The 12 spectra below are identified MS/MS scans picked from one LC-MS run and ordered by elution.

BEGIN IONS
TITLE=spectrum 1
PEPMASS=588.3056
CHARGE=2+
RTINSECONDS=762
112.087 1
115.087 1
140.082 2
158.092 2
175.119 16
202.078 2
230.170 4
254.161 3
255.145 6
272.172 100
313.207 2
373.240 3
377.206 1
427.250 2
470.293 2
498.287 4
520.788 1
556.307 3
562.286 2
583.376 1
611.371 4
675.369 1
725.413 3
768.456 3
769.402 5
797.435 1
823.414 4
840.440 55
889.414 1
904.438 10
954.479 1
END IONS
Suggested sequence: (tmt)-M(ox)NAINDPR
Confidence: confident, 99%
Close rivals: none close
Modifications: a TMT 6/10/11-plex tag on the N-terminus and oxidation on M1
Precursor error: -0.1 ppm
Annotation: y(1) = 175.119 | y(2) = 272.172 | b(1) = 377.206 | b(3) = 562.286 | b(4) = 675.369 | b(6) = 904.438 | y(1)-NH3 = 158.092 | y(2)-H2O = 254.161 | y(2)-NH3 = 255.145 | b(2)-CH4SO = 427.250 | b(3)-CH4SO = 498.287 | b(4)-CH4SO = 611.371 | b(5)-CH4SO = 725.413 | b(6)-CH4SO = 840.440 | precursor-CH4SO^2 = 556.307 | imm R-NH3 = 112.087 | tag ion = 230.170

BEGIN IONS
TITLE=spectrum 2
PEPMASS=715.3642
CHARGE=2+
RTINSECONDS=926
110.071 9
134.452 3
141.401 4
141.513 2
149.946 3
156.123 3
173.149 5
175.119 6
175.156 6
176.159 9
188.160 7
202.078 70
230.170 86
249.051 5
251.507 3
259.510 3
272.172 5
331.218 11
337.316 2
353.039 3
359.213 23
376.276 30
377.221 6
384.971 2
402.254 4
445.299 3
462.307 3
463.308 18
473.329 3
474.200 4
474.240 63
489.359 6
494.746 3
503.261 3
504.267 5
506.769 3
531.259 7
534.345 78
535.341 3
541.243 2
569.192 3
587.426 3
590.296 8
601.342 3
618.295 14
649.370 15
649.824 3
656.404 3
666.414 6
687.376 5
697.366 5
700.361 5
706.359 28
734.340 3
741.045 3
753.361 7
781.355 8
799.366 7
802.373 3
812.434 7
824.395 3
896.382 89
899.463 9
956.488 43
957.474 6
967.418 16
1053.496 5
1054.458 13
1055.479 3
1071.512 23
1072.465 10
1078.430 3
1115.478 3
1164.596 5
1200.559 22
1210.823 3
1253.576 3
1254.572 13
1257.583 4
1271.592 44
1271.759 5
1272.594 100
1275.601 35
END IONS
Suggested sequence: (tmt)-EDGSYDASK(tmt)
Confidence: confident, 99%
Close rivals: none close
Modifications: a TMT 6/10/11-plex tag on the N-terminus and a TMT 6/10/11-plex tag on K9
Precursor error: +0.0 ppm
Annotation: y(1) = 376.276 | y(2) = 463.308 | y(3) = 534.345 | y(4) = 649.370 | y(5) = 812.434 | y(6) = 899.463 | y(7) = 956.488 | y(8) = 1071.512 | b(1) = 359.213 | b(2) = 474.240 | b(3) = 531.259 | b(4) = 618.295 | b(5) = 781.355 | b(6) = 896.382 | b(7) = 967.418 | b(8) = 1054.458 | y(2)-H2O = 445.299 | y(8)-H2O = 1053.496 | a(1) = 331.218 | a(3) = 503.261 | a(4) = 590.296 | a(5) = 753.361 | precursor-H2O^2 = 706.359 | tag ion = 230.170

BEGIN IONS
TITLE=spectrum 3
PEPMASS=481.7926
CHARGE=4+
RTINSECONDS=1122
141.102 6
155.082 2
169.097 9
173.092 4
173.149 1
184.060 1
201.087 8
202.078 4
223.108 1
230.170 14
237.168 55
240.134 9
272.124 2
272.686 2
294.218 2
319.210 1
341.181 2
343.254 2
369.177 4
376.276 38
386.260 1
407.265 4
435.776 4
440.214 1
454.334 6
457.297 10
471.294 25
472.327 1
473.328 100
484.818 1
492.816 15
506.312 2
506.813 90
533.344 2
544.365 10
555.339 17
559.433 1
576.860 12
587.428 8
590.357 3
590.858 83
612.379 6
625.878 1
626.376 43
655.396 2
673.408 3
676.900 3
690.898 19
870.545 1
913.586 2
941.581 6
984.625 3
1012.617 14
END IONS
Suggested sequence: (tmt)-K(tmt)PEGAAPAAEAPK(tmt)
Confidence: confident, 99%
Close rivals: none close
Modifications: a TMT 6/10/11-plex tag on the N-terminus, a TMT 6/10/11-plex tag on K1 and a TMT 6/10/11-plex tag on K13
Precursor error: +0.8 ppm
Annotation: y(1) = 376.276 | y(2) = 473.328 | y(2)^2 = 237.168 | y(3) = 544.365 | y(3)^2 = 272.686 | y(4) = 673.408 | b(1) = 587.428 | b(1)^2 = 294.218 | b(3)^2 = 407.265 | b(4) = 870.545 | b(4)^2 = 435.776 | b(5) = 941.581 | b(5)^2 = 471.294 | b(6) = 1012.617 | b(6)^2 = 506.813 | b(7)^2 = 555.339 | b(8)^2 = 590.858 | b(9)^2 = 626.376 | b(10)^2 = 690.898 | y(4)-H2O = 655.396 | a(1) = 559.433 | a(5) = 913.586 | a(6) = 984.625 | int AP-CO = 141.102 | int AP = 169.097 | int AE-CO = 173.092 | int AE = 201.087 | int AAP = 240.134 | int AAE = 272.124 | int PAAE = 369.177 | int PAAEA = 440.214 | tag ion = 230.170

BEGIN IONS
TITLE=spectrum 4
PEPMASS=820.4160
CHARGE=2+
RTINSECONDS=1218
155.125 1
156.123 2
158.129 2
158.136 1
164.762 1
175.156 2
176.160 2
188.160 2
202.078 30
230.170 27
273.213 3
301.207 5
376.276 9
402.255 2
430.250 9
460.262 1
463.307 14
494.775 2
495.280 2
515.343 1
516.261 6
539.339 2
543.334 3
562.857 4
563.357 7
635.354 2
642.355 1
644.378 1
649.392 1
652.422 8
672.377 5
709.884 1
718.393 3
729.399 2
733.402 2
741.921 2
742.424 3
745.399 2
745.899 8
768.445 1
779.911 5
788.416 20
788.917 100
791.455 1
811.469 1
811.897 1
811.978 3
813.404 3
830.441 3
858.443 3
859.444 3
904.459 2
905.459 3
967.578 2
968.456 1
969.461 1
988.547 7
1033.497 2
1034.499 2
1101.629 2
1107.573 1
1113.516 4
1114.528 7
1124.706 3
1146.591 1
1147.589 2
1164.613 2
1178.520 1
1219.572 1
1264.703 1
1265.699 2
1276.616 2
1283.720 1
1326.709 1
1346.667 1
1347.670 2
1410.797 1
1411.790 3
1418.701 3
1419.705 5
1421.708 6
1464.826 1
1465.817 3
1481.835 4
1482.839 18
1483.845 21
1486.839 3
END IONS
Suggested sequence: (tmt)-AEIEGEM(ox)GDSK(tmt)
Confidence: fairly confident, 90%
Close rivals: none close
Modifications: a TMT 6/10/11-plex tag on the N-terminus, oxidation on M7 and a TMT 6/10/11-plex tag on K11
Precursor error: -0.1 ppm
Annotation: y(1) = 376.276 | y(2) = 463.307 | y(4) = 635.354 | y(7) = 968.456 | b(1) = 301.207 | b(2) = 430.250 | b(3) = 543.334 | b(4) = 672.377 | b(5) = 729.399 | b(6) = 858.443 | y(5)-CH4SO = 718.393 | y(7)-CH4SO = 904.459 | y(8)-CH4SO = 1033.497 | y(9)-CH4SO = 1146.591 | a(1) = 273.213 | a(2) = 402.255 | a(3) = 515.343 | a(4) = 644.378 | a(6) = 830.441 | precursor-CH4SO^2 = 788.416 | precursor-NH3^2 = 811.897 | tag ion = 230.170 | y(7)+i = 969.461 | y(9)-CH4SO+i = 1147.589

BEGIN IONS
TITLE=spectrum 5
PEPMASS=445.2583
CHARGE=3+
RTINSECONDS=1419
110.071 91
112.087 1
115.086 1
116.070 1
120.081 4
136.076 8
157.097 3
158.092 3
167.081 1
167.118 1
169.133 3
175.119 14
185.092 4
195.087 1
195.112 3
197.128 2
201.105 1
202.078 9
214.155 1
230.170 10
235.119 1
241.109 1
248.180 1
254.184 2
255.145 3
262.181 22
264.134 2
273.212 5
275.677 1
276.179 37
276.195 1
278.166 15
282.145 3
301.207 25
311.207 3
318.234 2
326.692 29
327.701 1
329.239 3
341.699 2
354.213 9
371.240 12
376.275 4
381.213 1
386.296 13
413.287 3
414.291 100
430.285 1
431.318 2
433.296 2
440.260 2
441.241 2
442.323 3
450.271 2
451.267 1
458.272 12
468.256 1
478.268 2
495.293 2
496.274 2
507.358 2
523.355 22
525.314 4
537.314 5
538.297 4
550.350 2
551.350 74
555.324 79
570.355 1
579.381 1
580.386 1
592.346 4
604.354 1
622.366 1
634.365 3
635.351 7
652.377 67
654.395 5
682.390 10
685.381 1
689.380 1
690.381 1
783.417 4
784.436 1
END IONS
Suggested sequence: (tmt)-ALHMPPSPVR
Confidence: confident, 99%
Close rivals: none close
Modifications: a TMT 6/10/11-plex tag on the N-terminus
Precursor error: -0.6 ppm
Annotation: y(1) = 175.119 | y(3) = 371.240 | y(4) = 458.272 | y(5) = 555.324 | y(5)^2 = 278.166 | y(6) = 652.377 | y(6)^2 = 326.692 | y(7) = 783.417 | b(1) = 301.207 | b(2) = 414.291 | b(3) = 551.350 | b(3)^2 = 276.179 | b(4) = 682.390 | b(4)^2 = 341.699 | y(1)-NH3 = 158.092 | y(3)-NH3 = 354.213 | y(4)-H2O = 440.260 | y(4)-NH3 = 441.241 | y(5)-H2O = 537.314 | y(5)-NH3 = 538.297 | y(6)-H2O = 634.365 | y(6)-NH3 = 635.351 | a(1) = 273.212 | a(2) = 386.296 | a(3) = 523.355 | a(4) = 654.395 | int PS-CO = 157.097 | int PS-H2O = 167.081 | int PP-CO = 167.118 | int PV-CO = 169.133 | int PS = 185.092 | int PP = 195.112 | int PV = 197.128 | int PPS-H2O = 264.134 | int PPS = 282.145 | int PSPV = 381.213 | int PPSPV = 478.268 | imm H = 110.071 | imm R-NH3 = 112.087 | tag ion = 230.170

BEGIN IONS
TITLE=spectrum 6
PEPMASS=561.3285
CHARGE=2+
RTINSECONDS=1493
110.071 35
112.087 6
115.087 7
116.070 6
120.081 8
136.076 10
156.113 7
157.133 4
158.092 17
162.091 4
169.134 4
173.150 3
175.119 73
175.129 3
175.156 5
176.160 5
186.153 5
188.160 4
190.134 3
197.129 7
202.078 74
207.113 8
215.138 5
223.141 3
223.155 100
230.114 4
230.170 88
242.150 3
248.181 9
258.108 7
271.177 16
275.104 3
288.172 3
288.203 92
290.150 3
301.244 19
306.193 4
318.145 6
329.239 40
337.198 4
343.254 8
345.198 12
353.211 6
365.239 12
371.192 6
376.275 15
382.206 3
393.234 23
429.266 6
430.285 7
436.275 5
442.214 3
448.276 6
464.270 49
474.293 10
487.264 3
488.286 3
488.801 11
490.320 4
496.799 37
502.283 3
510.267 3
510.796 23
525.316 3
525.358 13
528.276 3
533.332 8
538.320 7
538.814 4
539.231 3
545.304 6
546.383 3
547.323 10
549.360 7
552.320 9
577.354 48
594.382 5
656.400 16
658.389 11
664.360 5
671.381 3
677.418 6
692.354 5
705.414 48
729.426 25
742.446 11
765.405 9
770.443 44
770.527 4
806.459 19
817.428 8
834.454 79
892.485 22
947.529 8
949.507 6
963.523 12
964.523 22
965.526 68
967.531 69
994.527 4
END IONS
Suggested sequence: (tmt)-YAIQEIR
Confidence: fairly confident, 85%
Close rivals: (tmt)-YAIQELR (doubtful, 10%)
Mass alone cannot separate the I and L versions.
Modifications: a TMT 6/10/11-plex tag on the N-terminus
Precursor error: -1.7 ppm
Annotation (first sequence): y(1) = 175.119 | y(2) = 288.203 | y(4) = 545.304 | y(5) = 658.389 | y(6) = 729.426 | b(1) = 393.234 | b(2) = 464.270 | b(3) = 577.354 | b(4) = 705.414 | b(5) = 834.454 | y(1)-NH3 = 158.092 | y(2)-NH3 = 271.177 | y(4)-NH3 = 528.276 | b(5)-NH3 = 817.428 | a(1) = 365.239 | a(2) = 436.275 | a(3) = 549.360 | a(4) = 677.418 | a(5) = 806.459 | precursor-H2O^2 = 552.320 | int IQE = 371.192 | imm R-NH3 = 112.087 | imm Y = 136.076 | tag ion = 230.170

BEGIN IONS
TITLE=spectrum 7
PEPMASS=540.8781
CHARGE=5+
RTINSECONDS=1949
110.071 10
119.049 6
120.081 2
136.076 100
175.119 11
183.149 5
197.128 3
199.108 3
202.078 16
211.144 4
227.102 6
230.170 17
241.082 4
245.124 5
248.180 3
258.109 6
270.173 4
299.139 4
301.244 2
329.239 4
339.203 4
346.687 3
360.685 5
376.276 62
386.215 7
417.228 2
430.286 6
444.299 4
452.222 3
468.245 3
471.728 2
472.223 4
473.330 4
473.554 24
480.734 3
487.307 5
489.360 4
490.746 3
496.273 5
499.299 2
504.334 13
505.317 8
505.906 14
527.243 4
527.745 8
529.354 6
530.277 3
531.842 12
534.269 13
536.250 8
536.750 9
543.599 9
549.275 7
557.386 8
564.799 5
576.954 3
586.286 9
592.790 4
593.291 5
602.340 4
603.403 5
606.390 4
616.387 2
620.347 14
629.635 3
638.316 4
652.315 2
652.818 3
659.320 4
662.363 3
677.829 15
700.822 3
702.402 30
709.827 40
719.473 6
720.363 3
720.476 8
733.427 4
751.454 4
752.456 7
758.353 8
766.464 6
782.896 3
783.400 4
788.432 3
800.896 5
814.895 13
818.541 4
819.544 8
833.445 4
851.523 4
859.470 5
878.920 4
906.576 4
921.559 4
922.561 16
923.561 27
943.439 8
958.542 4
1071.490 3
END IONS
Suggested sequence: (tmt)-HESHLM(ox)WHDPLQEIYYK(tmt)
Confidence: confident, 99%
Close rivals: none close
Modifications: a TMT 6/10/11-plex tag on the N-terminus, oxidation on M6 and a TMT 6/10/11-plex tag on K17
Precursor error: -1.1 ppm
Annotation: y(1) = 376.276 | y(2)^2 = 270.173 | y(3) = 702.402 | b(2) = 496.273 | b(4) = 720.363 | b(4)^2 = 360.685 | b(5) = 833.445 | b(5)^2 = 417.228 | b(6)^2 = 490.746 | b(8)^2 = 652.315 | b(9)^2 = 709.827 | b(9)^3 = 473.554 | b(10)^2 = 758.353 | b(10)^3 = 505.906 | b(11)^2 = 814.895 | b(11)^3 = 543.599 | b(12)^2 = 878.920 | b(12)^3 = 586.286 | b(13)^2 = 943.439 | b(9)-H2O^2 = 700.822 | int PL-CO = 183.149 | int PL = 211.144 | int QE = 258.109 | int PLQ = 339.203 | int PLQE = 468.245 | imm H = 110.071 | imm Y = 136.076 | tag ion = 230.170 | b(8)^2+i = 652.818

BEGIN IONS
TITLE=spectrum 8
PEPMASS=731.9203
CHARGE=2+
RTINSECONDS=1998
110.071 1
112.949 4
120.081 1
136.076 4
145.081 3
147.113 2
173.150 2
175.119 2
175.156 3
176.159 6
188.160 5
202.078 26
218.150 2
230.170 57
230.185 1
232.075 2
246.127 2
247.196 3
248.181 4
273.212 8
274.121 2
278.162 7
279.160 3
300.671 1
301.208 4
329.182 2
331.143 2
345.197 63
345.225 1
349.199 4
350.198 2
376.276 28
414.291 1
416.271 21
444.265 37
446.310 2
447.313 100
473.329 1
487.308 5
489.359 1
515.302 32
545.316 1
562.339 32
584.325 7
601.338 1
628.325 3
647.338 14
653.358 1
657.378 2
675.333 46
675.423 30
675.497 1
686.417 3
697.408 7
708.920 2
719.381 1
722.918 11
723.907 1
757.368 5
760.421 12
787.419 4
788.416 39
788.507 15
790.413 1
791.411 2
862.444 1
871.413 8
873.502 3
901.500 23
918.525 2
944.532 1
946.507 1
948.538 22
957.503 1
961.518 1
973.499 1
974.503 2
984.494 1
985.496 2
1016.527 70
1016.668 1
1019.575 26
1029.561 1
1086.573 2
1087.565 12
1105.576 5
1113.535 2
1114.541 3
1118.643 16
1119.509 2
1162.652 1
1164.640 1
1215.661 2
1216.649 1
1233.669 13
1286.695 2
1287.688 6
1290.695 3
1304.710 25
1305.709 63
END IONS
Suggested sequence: (tmt)-DVAC(cam)IIDAK(tmt)
Confidence: confident, 99%
Close rivals: none close
Modifications: a TMT 6/10/11-plex tag on the N-terminus, carbamidomethylation on C4 and a TMT 6/10/11-plex tag on K9
Precursor error: -0.4 ppm
Annotation: y(1) = 376.276 | y(2) = 447.313 | y(3) = 562.339 | y(4) = 675.423 | y(5) = 788.507 | y(6) = 948.538 | y(7) = 1019.575 | y(8) = 1118.643 | b(1) = 345.197 | b(2) = 444.265 | b(3) = 515.302 | b(4) = 675.333 | b(5) = 788.416 | b(6) = 901.500 | b(7) = 1016.527 | b(8) = 1087.565 | y(3)-NH3 = 545.316 | a(2) = 416.271 | a(3) = 487.308 | a(4) = 647.338 | a(5) = 760.421 | a(6) = 873.502 | precursor-H2O^2 = 722.918 | int AC(cam) = 232.075 | int C(cam)I-CO = 246.127 | int C(cam)I = 274.121 | int VAC(cam) = 331.143 | tag ion = 230.170

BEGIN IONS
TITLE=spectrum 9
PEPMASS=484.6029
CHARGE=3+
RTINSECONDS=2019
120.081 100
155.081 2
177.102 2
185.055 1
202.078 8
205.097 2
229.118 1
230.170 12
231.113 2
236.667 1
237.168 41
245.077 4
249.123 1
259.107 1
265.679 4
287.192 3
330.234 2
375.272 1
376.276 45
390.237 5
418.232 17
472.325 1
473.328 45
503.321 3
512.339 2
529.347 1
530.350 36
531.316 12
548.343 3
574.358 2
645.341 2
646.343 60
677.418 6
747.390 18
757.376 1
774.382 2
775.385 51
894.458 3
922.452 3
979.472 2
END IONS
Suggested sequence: (tmt)-GMLDEFGPK(tmt)
Confidence: confident, 99%
Close rivals: none close
Modifications: a TMT 6/10/11-plex tag on the N-terminus and a TMT 6/10/11-plex tag on K9
Precursor error: -1.9 ppm
Annotation: y(1) = 376.276 | y(2) = 473.328 | y(2)^2 = 237.168 | y(3) = 530.350 | y(3)^2 = 265.679 | y(4) = 677.418 | b(1) = 287.192 | b(2) = 418.232 | b(3) = 531.316 | b(4) = 646.343 | b(5) = 775.385 | b(6) = 922.452 | b(7) = 979.472 | y(3)-H2O = 512.339 | b(5)-H2O = 757.376 | a(2) = 390.237 | a(3) = 503.321 | a(5) = 747.390 | a(6) = 894.458 | int GP = 155.081 | int FG-CO = 177.102 | int FG = 205.097 | int LD = 229.118 | int DE = 245.077 | imm F = 120.081 | tag ion = 230.170

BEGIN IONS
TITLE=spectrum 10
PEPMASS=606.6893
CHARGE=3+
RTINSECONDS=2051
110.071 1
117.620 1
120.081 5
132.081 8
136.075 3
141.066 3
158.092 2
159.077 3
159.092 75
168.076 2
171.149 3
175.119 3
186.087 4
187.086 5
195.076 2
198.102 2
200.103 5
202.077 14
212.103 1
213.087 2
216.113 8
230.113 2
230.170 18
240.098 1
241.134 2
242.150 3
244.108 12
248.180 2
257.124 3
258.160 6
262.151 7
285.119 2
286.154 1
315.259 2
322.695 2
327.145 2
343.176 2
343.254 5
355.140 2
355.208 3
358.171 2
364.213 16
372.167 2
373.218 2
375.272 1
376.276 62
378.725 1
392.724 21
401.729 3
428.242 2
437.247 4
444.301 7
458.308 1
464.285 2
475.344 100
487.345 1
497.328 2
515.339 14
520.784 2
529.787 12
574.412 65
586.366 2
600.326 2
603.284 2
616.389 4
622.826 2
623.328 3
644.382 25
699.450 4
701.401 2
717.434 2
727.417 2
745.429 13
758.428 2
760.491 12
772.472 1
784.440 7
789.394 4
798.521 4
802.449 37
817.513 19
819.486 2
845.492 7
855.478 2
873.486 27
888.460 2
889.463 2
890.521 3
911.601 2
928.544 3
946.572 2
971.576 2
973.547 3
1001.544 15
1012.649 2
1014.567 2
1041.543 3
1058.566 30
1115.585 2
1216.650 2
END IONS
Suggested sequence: (tmt)-LTAETGAQGWVVK(tmt)
Confidence: confident, 99%
Close rivals: none close
Modifications: a TMT 6/10/11-plex tag on the N-terminus and a TMT 6/10/11-plex tag on K13
Precursor error: +0.4 ppm
Annotation: y(1) = 376.276 | y(2) = 475.344 | y(3) = 574.412 | y(4) = 760.491 | y(5) = 817.513 | b(1) = 343.254 | b(2) = 444.301 | b(3) = 515.339 | b(4) = 644.382 | b(5) = 745.429 | b(6) = 802.449 | b(7) = 873.486 | b(8) = 1001.544 | b(9) = 1058.566 | y(6)-NH3 = 928.544 | b(3)-H2O = 497.328 | b(5)-H2O = 727.417 | b(6)-H2O = 784.440 | b(7)-H2O = 855.478 | b(9)-NH3 = 1041.543 | a(1) = 315.259 | a(3) = 487.345 | a(4) = 616.389 | a(5) = 717.434 | a(7) = 845.492 | a(8) = 973.547 | int TG-H2O = 141.066 | int QG-CO = 158.092 | int TG = 159.077 | int QG = 186.087 | int AQ = 200.103 | int TGA-H2O = 212.103 | int GW-CO = 216.113 | int TGA = 230.113 | int GW = 244.108 | int GAQ = 257.124 | int WV-CO = 258.160 | int WV = 286.154 | int GWV = 343.176 | int TGAQ = 358.171 | int QGW = 372.167 | imm W = 159.092 | tag ion = 230.170

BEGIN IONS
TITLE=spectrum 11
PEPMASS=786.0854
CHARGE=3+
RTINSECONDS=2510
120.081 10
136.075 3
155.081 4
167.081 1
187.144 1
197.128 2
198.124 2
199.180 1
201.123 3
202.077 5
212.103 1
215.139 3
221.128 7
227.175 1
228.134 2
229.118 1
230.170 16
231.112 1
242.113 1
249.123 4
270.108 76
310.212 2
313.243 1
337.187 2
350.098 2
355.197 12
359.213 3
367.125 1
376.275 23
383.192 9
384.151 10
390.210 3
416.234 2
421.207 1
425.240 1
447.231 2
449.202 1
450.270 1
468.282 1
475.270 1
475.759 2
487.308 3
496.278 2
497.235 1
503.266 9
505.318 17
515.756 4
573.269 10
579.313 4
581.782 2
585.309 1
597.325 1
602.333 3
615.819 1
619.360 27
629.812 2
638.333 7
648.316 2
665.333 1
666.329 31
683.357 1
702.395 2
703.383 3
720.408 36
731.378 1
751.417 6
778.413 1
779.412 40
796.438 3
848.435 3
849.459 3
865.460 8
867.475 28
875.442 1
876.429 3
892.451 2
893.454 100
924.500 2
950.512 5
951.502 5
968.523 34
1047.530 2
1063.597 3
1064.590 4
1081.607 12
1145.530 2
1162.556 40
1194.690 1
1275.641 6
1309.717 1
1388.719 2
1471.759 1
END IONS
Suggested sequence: (tmt)-EGSYLNPGDILTFTNEK(tmt)
Confidence: confident, 99%
Close rivals: none close
Modifications: a TMT 6/10/11-plex tag on the N-terminus and a TMT 6/10/11-plex tag on K17
Precursor error: -0.9 ppm
Annotation: y(1) = 376.275 | y(2) = 505.318 | y(3) = 619.360 | y(4) = 720.408 | y(5) = 867.475 | y(6) = 968.523 | y(7) = 1081.607 | y(8) = 1194.690 | y(9) = 1309.717 | b(1) = 359.213 | b(2) = 416.234 | b(3) = 503.266 | b(4) = 666.329 | b(5) = 779.412 | b(6) = 893.454 | b(8) = 1047.530 | b(9) = 1162.556 | b(10) = 1275.641 | b(11) = 1388.719 | y(2)-H2O = 487.308 | y(3)-NH3 = 602.333 | y(4)-H2O = 702.395 | y(4)-NH3 = 703.383 | y(5)-H2O = 849.459 | y(5)-H2O^2 = 425.240 | y(6)-H2O = 950.512 | y(6)-NH3 = 951.502 | y(6)-H2O^2 = 475.759 | y(7)-H2O = 1063.597 | y(7)-NH3 = 1064.590 | b(4)-H2O = 648.316 | b(6)-H2O = 875.442 | b(6)-NH3 = 876.429 | b(9)-NH3 = 1145.530 | b(12)-H2O = 1471.759 | a(3) = 475.270 | a(4) = 638.333 | a(5) = 751.417 | a(6) = 865.460 | int PG = 155.081 | int LT-CO = 187.144 | int LT-H2O = 197.128 | int IL-CO = 199.180 | int DI-CO = 201.123 | int NP = 212.103 | int LT = 215.139 | int TF-CO = 221.128 | int IL = 227.175 | int LN = 228.134 | int DI = 229.118 | int TF-H2O = 231.112 | int TF = 249.123 | int PGD = 270.108 | int PGDI = 383.192 | int NPGD = 384.151 | int GSYL = 421.207 | int PGDIL = 496.278 | int PGDILT = 597.325 | imm F = 120.081 | imm Y = 136.075 | tag ion = 230.170

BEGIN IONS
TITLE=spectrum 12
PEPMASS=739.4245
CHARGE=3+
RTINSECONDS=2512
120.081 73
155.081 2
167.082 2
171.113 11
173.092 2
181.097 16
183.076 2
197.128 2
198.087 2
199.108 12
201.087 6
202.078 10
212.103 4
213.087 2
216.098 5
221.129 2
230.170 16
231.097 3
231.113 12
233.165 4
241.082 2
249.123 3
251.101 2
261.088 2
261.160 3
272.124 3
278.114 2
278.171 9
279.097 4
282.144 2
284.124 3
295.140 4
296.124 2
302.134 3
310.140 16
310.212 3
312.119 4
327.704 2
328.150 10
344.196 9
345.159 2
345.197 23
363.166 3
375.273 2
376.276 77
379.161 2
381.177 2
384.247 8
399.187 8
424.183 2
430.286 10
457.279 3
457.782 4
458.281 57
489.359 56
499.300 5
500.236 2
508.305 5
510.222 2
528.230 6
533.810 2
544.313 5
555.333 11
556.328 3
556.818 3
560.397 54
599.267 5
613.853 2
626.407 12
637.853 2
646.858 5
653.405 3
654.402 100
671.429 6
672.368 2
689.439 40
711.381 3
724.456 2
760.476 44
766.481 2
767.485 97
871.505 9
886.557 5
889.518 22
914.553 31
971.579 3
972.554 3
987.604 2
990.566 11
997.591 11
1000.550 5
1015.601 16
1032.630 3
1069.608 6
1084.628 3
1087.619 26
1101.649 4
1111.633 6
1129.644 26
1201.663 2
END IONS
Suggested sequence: (tmt)-DIPVLFTNPTEAEAIK(tmt)
Confidence: confident, 99%
Close rivals: none close
Modifications: a TMT 6/10/11-plex tag on the N-terminus and a TMT 6/10/11-plex tag on K16
Precursor error: +0.5 ppm
Annotation: y(1) = 376.276 | y(2) = 489.359 | y(3) = 560.397 | y(4) = 689.439 | y(5) = 760.476 | y(6) = 889.518 | y(7) = 990.566 | y(8) = 1087.619 | y(8)^2 = 544.313 | y(9) = 1201.663 | b(1) = 345.197 | b(2) = 458.281 | b(3) = 555.333 | b(4) = 654.402 | b(5) = 767.485 | b(6) = 914.553 | b(7) = 1015.601 | b(8) = 1129.644 | y(4)-H2O = 671.429 | y(6)-H2O = 871.505 | y(7)-H2O = 972.554 | y(8)-H2O = 1069.608 | b(7)-H2O = 997.591 | b(8)-H2O = 1111.633 | a(2) = 430.286 | a(4) = 626.407 | a(6) = 886.557 | a(7) = 987.604 | a(8) = 1101.649 | int PT-CO = 171.113 | int EA-CO = 173.092 | int PT-H2O = 181.097 | int EA-H2O = 183.076 | int PV = 197.128 | int TN-H2O = 198.087 | int PT = 199.108 | int EA = 201.087 | int NP = 212.103 | int TE-H2O = 213.087 | int TN = 216.098 | int FT-CO = 221.129 | int TE = 231.097 | int FT-H2O = 231.113 | int LF-CO = 233.165 | int FT = 249.123 | int LF = 261.160 | int AEA = 272.124 | int TEA-H2O = 284.124 | int TEA = 302.134 | int PTE-H2O = 310.140 | int IPV = 310.212 | int PTE = 328.150 | int FTN = 363.166 | int PTEA = 399.187 | int PVLF = 457.279 | int PTEAE = 528.230 | int PTEAEA = 599.267 | int PVLFTN = 672.368 | imm F = 120.081 | tag ion = 230.170

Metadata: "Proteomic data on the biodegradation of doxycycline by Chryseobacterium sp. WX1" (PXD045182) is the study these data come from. Sampled organism(s): Chryseobacterium sp. P567. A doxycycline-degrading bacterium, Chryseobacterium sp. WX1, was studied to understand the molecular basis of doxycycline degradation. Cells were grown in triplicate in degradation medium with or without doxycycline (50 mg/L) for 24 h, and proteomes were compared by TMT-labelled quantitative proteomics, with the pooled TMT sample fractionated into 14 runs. Recorded for this sample: strain: WX1; material: cells; time: 24 h; medium: doxycycline degradation medium. For digestion, trypsin was used. MS2 spectra: HCD, acquired on Orbitrap Exploris 480.